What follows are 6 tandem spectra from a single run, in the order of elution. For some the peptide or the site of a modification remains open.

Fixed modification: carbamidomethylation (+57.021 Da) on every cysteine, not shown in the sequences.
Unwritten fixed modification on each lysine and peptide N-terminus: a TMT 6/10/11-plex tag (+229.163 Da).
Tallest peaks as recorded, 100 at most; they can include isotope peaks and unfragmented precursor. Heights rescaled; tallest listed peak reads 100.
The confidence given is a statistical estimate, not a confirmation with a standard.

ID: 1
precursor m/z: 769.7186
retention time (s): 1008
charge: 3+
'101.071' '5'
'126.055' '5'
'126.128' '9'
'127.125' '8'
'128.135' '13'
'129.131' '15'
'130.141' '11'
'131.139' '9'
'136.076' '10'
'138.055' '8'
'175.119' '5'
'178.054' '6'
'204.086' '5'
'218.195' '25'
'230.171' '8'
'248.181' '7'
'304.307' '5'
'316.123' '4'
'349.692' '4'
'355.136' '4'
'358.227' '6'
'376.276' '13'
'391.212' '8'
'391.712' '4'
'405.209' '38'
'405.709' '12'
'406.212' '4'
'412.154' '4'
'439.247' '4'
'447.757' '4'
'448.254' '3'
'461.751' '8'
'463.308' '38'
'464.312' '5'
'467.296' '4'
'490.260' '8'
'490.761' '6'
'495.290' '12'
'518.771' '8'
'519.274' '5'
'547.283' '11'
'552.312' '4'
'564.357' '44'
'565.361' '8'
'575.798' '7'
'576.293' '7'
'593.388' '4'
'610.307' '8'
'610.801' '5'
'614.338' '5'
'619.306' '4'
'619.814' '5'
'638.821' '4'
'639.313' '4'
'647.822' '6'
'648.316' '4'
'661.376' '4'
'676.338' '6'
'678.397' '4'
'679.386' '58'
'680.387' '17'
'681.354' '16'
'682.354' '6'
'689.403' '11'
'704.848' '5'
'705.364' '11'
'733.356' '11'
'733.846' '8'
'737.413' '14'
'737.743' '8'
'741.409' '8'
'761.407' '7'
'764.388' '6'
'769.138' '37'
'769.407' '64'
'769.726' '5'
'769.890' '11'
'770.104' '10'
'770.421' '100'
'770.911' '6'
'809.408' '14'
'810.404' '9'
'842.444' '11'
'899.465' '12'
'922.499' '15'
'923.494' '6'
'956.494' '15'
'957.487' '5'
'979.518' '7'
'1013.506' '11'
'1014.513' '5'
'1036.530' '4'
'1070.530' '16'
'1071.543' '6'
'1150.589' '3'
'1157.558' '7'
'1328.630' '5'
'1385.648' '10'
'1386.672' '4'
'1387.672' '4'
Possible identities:
- QHGEQLGGGGSGGGGYN(+0.98)TSK 98%
Modified residues: deamidation on N17
Monoisotopic mass: 2306.1293 Da
Share of listed intensity explained: 57%
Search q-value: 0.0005
Measured neutral mass: 2306.134 Da
Order taken from the database: none
Ion assignments: 376.276 y1 | 463.308 y2 | 564.357 y3 | 679.386 y4 | 842.444 y5 | 899.465 y6 | 956.494 y7 | 1013.506 y8 | 1070.530 y9 | 1157.558 y10 | 1328.630 y13 | 1385.648 y14 | 358.227 b1 | 495.290 b2 | 552.312 b3 | 681.354 b4 | 809.408 b5 | 405.209 b5++ | 922.499 b6 | 461.751 b6++ | 979.518 b7 | 490.260 b7++ | 1036.530 b8 | 518.771 b8++ | 547.283 b9++ | 1150.589 b10 | 575.798 b10++ | 619.306 b11++ | 647.822 b12++ | 676.338 b13++ | 704.848 b14++ | 733.356 b15++ | 661.376 y4-H2O | 610.307 b11-H2O++ | 610.801 b11-NH3++ | 638.821 b12-H2O++ | 639.313 b12-NH3++ | 467.296 a2 | 101.071 imm. Q | 136.076 imm. Y | 230.171 intact tag | 126.128 reporter | 127.125 reporter | 128.135 reporter | 129.131 reporter | 130.141 reporter | 131.139 reporter | 405.709 b5++ iso1 | 406.212 b5++ iso2 | 464.312 y2 iso1 | 490.761 b7++ iso1 | 519.274 b8++ iso1 | 565.361 y3 iso1 | 680.387 y4 iso1 | 682.354 b4 iso1 | 923.494 b6 iso1 | 1014.513 y8 iso1

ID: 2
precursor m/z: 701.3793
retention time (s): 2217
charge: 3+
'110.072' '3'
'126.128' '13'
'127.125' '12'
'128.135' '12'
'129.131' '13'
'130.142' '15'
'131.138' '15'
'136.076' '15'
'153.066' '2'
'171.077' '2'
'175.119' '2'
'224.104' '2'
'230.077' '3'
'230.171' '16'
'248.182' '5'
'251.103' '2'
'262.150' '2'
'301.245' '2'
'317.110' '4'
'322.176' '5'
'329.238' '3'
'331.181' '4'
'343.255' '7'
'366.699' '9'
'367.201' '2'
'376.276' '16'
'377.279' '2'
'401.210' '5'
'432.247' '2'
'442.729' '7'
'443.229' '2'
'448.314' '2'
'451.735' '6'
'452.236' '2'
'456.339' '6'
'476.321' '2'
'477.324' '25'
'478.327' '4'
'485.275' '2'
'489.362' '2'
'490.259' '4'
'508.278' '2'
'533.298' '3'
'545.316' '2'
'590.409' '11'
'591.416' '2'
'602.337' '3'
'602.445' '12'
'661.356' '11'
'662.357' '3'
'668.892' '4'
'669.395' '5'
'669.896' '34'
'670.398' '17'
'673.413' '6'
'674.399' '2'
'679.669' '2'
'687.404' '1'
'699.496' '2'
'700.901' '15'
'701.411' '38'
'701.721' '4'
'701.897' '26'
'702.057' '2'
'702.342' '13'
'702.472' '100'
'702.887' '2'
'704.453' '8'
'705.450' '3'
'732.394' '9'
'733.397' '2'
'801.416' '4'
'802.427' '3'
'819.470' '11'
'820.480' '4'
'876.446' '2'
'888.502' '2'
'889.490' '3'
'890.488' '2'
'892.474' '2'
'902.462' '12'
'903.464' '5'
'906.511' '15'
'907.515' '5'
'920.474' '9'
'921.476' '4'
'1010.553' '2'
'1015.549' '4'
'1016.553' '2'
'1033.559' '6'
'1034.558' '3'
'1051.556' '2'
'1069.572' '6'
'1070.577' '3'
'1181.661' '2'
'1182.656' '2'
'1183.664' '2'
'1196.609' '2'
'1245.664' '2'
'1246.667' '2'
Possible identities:
- MATQASTLYSN(+0.98)NITK 95%
Modified residues: deamidation on N11
Monoisotopic mass: 2101.1131 Da
Share of listed intensity explained: 43%
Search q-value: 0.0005
Measured neutral mass: 2101.116 Da
Order taken from the database: M1-A2, S6-T7, S10-N11
Ion assignments: 376.276 y1 | 477.324 y2 | 590.409 y3 | 704.453 y4 | 906.511 y6 | 1069.572 y7 | 432.247 b2 | 533.298 b3 | 661.356 b4 | 732.394 b5 | 920.474 b7 | 1033.559 b8 | 888.502 y6-H2O | 889.490 y6-NH3 | 1051.556 y7-H2O | 801.416 b6-H2O | 902.462 b7-H2O | 1015.549 b8-H2O | 892.474 a7 | 230.077 int. N(+0.98)N | 251.103 int. YS | 317.110 int. SN(+0.98)N | 136.076 imm. Y | 230.171 intact tag | 126.128 reporter | 127.125 reporter | 128.135 reporter | 129.131 reporter | 130.142 reporter | 131.138 reporter | 377.279 y1 iso1 | 478.327 y2 iso1 | 591.416 y3 iso1 | 662.357 b4 iso1 | 705.450 y4 iso1 | 733.397 b5 iso1 | 890.488 y6-NH3 iso1 | 903.464 b7-H2O iso1 | 907.515 y6 iso1 | 921.476 b7 iso1 | 1016.553 b8-H2O iso1 | 1034.558 b8 iso1 | 1070.577 y7 iso1

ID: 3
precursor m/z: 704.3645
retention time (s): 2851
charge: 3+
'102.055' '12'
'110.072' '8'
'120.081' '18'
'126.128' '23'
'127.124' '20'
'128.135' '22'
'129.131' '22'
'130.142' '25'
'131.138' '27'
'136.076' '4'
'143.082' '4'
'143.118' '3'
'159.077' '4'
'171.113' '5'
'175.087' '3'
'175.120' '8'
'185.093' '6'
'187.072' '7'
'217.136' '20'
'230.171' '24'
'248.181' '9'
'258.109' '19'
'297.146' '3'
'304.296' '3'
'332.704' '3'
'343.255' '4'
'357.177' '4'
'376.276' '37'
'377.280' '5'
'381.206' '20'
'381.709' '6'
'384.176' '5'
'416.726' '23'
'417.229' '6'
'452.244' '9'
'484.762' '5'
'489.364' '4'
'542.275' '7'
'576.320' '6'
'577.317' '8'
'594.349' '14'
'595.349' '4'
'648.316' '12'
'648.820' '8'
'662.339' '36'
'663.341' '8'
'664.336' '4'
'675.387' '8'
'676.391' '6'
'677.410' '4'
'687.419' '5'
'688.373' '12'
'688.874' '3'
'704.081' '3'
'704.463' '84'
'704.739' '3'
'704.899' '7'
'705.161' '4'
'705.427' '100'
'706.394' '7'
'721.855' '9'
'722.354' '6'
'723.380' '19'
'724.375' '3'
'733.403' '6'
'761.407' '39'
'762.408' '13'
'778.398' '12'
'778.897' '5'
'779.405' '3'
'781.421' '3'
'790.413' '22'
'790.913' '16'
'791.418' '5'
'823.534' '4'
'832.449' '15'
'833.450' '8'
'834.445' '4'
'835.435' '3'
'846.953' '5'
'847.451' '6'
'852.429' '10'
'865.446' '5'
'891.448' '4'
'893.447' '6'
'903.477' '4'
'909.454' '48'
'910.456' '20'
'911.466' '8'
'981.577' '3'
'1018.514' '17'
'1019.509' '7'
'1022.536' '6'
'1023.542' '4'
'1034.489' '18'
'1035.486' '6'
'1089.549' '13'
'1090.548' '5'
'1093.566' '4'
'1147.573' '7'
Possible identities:
- MATEVAADALGEEW(+31.99)K 90%
Modified residues: dioxidation on W14
Monoisotopic mass: 2110.0658 Da
Share of listed intensity explained: 47%
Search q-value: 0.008
Measured neutral mass: 2110.072 Da
Order taken from the database: M1-E4
Ion assignments: 376.276 y1 | 594.349 y2 | 723.380 y3 | 852.429 y4 | 909.454 y5 | 1022.536 y6 | 1093.566 y7 | 662.339 b4 | 761.407 b5 | 832.449 b6 | 903.477 b7 | 1018.514 b8 | 1089.549 b9 | 577.317 y2-NH3 | 891.448 y5-H2O | 258.109 int. AAD | 357.177 int. VAAD | 102.055 imm. E | 230.171 intact tag | 126.128 reporter | 127.124 reporter | 128.135 reporter | 129.131 reporter | 130.142 reporter | 131.138 reporter | 377.280 y1 iso1 | 595.349 y2 iso1 | 663.341 b4 iso1 | 762.408 b5 iso1 | 833.450 b6 iso1 | 910.456 y5 iso1 | 911.466 y5 iso2 | 1019.509 b8 iso1 | 1023.542 y6 iso1 | 1090.548 b9 iso1

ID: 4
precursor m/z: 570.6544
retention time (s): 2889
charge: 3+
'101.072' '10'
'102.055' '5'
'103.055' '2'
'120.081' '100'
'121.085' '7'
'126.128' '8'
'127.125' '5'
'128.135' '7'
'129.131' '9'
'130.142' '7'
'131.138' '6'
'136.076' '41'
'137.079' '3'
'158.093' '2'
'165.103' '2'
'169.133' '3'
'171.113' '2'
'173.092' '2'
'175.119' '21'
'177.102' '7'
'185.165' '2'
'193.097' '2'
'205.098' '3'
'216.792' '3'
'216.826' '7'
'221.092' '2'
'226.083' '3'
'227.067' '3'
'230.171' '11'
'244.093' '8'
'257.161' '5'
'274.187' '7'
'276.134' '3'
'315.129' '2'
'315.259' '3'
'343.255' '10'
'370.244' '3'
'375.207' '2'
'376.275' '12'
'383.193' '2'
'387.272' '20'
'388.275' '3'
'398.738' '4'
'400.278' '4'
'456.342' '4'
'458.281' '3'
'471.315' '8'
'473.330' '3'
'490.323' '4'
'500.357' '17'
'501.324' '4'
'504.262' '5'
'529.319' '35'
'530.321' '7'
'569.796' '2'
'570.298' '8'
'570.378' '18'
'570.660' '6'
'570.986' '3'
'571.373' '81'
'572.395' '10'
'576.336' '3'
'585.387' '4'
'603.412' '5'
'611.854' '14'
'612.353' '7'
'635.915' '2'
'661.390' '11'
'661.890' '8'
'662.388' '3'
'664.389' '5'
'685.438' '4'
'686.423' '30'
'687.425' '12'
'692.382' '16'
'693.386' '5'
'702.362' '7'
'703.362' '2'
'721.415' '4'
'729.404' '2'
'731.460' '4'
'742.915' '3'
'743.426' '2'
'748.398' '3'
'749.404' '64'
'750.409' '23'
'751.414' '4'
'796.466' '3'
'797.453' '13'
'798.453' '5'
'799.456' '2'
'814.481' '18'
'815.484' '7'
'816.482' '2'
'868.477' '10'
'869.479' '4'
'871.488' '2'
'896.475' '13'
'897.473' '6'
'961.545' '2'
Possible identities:
- LGEYGFQ(+0.98)NAILVR 45%
- LGEYGFQN(+0.98)ALIVR 45%
- LGEYGFQ(+0.98)NALIVR 10%
Measured neutral mass: 1708.941 Da
Ion assignments (best match): 175.119 y1 | 274.187 y2 | 387.272 y3 | 500.357 y4 | 685.438 y6 | 814.481 y7 | 961.545 y8 | 343.255 b1 | 400.278 b2 | 529.319 b3 | 692.382 b4 | 749.404 b5 | 896.475 b6 | 158.093 y1-NH3 | 257.161 y2-NH3 | 370.244 y3-NH3 | 797.453 y7-NH3 | 315.259 a1 | 501.324 a3 | 664.389 a4 | 868.477 a6 | 177.102 int. GF-CO | 193.097 int. YG-CO | 205.098 int. GF | 221.092 int. YG | 244.093 int. Q(+0.98)N | 315.129 int. Q(+0.98)NA | 102.055 imm. E | 120.081 imm. F | 136.076 imm. Y | 230.171 intact tag | 126.128 reporter | 127.125 reporter | 128.135 reporter | 129.131 reporter | 130.142 reporter | 131.138 reporter | 121.085 imm. F iso1 | 137.079 imm. Y iso1 | 388.275 y3 iso1 | 530.321 b3 iso1 | 693.386 b4 iso1 | 750.409 b5 iso1 | 751.414 b5 iso2 | 798.453 y7-NH3 iso1 | 799.456 y7-NH3 iso2 | 815.484 y7 iso1 | 816.482 y7 iso2 | 869.479 a6 iso1 | 897.473 b6 iso1

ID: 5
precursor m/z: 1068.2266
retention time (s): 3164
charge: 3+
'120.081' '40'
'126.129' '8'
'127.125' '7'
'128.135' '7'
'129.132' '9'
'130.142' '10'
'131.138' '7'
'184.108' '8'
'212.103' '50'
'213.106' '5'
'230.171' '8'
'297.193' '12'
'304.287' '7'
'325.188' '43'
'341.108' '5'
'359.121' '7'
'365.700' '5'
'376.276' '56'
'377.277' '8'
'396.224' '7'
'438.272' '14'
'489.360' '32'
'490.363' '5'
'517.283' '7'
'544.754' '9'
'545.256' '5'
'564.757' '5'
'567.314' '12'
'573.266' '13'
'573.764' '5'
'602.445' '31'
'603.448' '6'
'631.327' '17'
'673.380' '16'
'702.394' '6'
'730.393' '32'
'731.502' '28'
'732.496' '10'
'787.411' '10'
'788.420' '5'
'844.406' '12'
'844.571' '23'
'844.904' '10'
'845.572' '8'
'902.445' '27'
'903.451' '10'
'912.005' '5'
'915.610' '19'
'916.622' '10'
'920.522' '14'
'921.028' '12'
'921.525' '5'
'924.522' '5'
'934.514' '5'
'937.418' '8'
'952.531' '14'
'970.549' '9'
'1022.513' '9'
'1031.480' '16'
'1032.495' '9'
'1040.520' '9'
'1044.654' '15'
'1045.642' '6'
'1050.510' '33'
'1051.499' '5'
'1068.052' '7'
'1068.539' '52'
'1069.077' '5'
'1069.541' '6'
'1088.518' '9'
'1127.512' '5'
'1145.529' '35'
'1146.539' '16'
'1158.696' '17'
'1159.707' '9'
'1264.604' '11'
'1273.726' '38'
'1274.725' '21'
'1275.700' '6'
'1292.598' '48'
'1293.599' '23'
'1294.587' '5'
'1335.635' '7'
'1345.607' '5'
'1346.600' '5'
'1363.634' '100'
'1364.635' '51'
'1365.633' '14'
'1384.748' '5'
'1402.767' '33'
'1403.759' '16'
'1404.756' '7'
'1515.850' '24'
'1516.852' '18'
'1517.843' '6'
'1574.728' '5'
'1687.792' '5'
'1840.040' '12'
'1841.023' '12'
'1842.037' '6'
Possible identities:
- DATNVGDEGGFAPNILEN(+0.98)NEALELLK 95%
Modified residues: deamidation on N18
Monoisotopic mass: 3201.6447 Da
Share of listed intensity explained: 76%
Measured neutral mass: 3201.658 Da
Order taken from the database: D1-T3, P13-N14, L22-E23
Ion assignments: 376.276 y1 | 489.360 y2 | 602.445 y3 | 844.571 y5 | 915.610 y6 | 1044.654 y7 | 1158.696 y8 | 1273.726 y9 | 1402.767 y10 | 1515.850 y11 | 1840.040 y14 | 920.522 y14++ | 517.283 b3 | 631.327 b4 | 730.393 b5 | 787.411 b6 | 902.445 b7 | 1031.480 b8 | 1088.518 b9 | 1145.529 b10 | 1292.598 b11 | 1363.634 b12 | 1574.728 b14 | 1384.748 y10-H2O | 912.005 y14-NH3++ | 1127.512 b10-H2O | 1264.604 a11 | 1335.635 a12 | 184.108 int. PN-CO | 212.103 int. PN | 325.188 int. PNI | 341.108 int. EN(+0.98)N-H2O | 359.121 int. EN(+0.98)N | 396.224 int. APNI | 438.272 int. PNIL | 567.314 int. PNILE | 120.081 imm. F | 230.171 intact tag | 126.129 reporter | 127.125 reporter | 128.135 reporter | 129.132 reporter | 130.142 reporter | 131.138 reporter | 213.106 int. PN iso1 | 377.277 y1 iso1 | 490.363 y2 iso1 | 603.448 y3 iso1 | 788.420 b6 iso1 | 845.572 y5 iso1 | 903.451 b7 iso1 | 916.622 y6 iso1 | 921.028 y14++ iso1 | 921.525 y14++ iso2 | 1146.539 b10 iso1 | 1159.707 y8 iso1 | 1274.725 y9 iso1 | 1293.599 b11 iso1 | 1364.635 b12 iso1 | 1365.633 b12 iso2 | 1403.759 y10 iso1 | 1404.756 y10 iso2 | 1516.852 y11 iso1 | 1517.843 y11 iso2

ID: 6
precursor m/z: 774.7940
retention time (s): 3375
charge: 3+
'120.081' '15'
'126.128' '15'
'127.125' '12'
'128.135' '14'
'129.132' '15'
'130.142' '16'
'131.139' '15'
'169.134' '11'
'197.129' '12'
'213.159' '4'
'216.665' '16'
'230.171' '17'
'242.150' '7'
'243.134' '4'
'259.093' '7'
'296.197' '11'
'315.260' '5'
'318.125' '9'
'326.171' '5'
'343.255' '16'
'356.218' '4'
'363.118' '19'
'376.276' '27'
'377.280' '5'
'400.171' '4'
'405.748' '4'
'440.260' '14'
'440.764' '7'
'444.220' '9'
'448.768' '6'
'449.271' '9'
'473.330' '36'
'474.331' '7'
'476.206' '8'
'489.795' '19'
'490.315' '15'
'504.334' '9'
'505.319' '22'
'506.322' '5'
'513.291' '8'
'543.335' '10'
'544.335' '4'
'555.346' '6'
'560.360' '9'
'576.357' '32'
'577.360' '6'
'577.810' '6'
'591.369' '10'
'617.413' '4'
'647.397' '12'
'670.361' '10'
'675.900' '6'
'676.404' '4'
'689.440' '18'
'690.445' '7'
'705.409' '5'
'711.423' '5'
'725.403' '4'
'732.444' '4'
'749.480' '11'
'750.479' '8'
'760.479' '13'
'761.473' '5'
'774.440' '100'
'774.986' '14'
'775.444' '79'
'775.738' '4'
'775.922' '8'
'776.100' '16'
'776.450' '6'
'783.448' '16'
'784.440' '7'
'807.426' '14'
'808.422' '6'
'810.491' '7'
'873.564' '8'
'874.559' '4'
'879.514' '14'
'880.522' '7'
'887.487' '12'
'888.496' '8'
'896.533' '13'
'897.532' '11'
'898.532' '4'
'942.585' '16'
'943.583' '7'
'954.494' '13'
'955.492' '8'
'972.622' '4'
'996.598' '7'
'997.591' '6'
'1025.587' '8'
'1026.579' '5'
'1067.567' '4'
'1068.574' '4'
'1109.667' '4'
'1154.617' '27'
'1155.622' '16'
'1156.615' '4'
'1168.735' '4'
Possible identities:
- DEPVLLEEPVVLALAEK 99%
Modified residues: only the fixed ones
Monoisotopic mass: 2321.3500 Da
Share of listed intensity explained: 33%
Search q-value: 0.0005
Measured neutral mass: 2321.360 Da
Order taken from the database: D1-V4, P9-V10
Ion assignments: 376.276 y1 | 505.319 y2 | 576.357 y3 | 689.440 y4 | 760.479 y5 | 873.564 y6 | 972.622 y7 | 670.361 b4 | 783.448 b5 | 896.533 b6 | 1154.617 b8 | 705.409 y11-NH3++ | 296.197 int. PVV | 326.171 int. EPV | 356.218 int. LLE | 230.171 intact tag | 126.128 reporter | 127.125 reporter | 128.135 reporter | 129.132 reporter | 130.142 reporter | 131.139 reporter | 377.280 y1 iso1 | 506.322 y2 iso1 | 577.360 y3 iso1 | 690.445 y4 iso1 | 874.559 y6 iso1 | 897.532 b6 iso1 | 898.532 b6 iso2 | 1155.622 b8 iso1 | 1156.615 b8 iso2

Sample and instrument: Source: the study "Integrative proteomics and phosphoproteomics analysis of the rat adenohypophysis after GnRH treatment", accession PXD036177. The sample is from Rattus norvegicus. Experimental condition: material: adenohypophysis; multiplexed conditions: negative control and GnRH (gonadorelin) treated. The sample was digested using trypsin. Note that the data were acquired on Q Exactive HF with HCD fragmentation.